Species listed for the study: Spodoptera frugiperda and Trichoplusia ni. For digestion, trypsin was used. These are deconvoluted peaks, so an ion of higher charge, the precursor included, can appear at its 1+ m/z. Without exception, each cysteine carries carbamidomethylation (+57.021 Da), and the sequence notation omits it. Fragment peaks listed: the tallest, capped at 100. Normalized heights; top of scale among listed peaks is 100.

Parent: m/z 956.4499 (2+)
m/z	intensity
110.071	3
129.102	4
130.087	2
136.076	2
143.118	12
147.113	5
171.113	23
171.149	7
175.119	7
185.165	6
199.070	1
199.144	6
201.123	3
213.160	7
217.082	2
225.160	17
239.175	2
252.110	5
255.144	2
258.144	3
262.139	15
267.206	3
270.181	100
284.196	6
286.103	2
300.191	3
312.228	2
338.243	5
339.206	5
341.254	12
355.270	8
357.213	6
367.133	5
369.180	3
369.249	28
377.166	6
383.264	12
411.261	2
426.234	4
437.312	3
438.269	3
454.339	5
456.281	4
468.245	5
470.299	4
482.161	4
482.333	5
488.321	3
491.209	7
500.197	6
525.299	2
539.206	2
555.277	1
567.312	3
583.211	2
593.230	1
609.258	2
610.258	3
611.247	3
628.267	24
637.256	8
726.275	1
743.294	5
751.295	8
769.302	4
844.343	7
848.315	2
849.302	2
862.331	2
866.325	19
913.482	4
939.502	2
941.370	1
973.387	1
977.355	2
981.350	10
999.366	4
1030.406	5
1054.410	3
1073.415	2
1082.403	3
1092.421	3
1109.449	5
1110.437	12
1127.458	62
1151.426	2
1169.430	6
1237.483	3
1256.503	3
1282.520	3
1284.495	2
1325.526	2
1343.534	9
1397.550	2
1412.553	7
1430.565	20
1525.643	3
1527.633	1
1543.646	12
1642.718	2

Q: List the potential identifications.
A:
1. GLVVLSSEPGETDHNN[+0.9840]DK 0.98

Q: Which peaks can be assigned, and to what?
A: {"110.071": "Imm-H", "129.102": "y1-H2O", "130.087": "y1-NH3", "143.118": "a2", "147.113": "y1", "171.113": "b2", "171.149": "internal VV-CO", "185.165": "internal LV-CO", "199.070": "internal SE-H2O", "199.144": "internal VV", "201.123": "internal LS", "213.160": "internal LV", "217.082": "internal SE", "252.110": "internal HN", "262.139": "y2", "270.181": "b3", "300.191": "internal VLS", "312.228": "internal LVV", "341.254": "a4", "367.133": "internal DHN", "369.249": "b4", "377.166": "y3", "454.339": "a5", "482.161": "internal DHNN[+0.9840]", "482.333": "b5", "491.209": "y4", "500.197": "internal PGETD", "610.258": "y5-H2O", "611.247": "y5-NH3", "628.267": "y5", "637.256": "internal PGETDH", "726.275": "y6-NH3", "743.294": "y6", "844.343": "y7", "973.387": "y8", "1030.406": "y9", "1109.449": "y10-H2O", "1110.437": "y10-NH3", "1127.458": "y10", "1256.503": "y11", "1325.526": "y12-H2O", "1343.534": "y12", "1412.553": "y13-H2O", "1430.565": "y13", "1525.643": "y14-H2O", "1543.646": "y14", "1642.718": "y15"}

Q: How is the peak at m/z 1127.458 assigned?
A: The ion y10 gives the peak at m/z 1127.458; it corresponds to the last 10 residues (PGETDHNNDK), charge 1+.

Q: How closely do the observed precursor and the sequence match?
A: Error in ppm: -0.3 (calculated m/z 956.4502).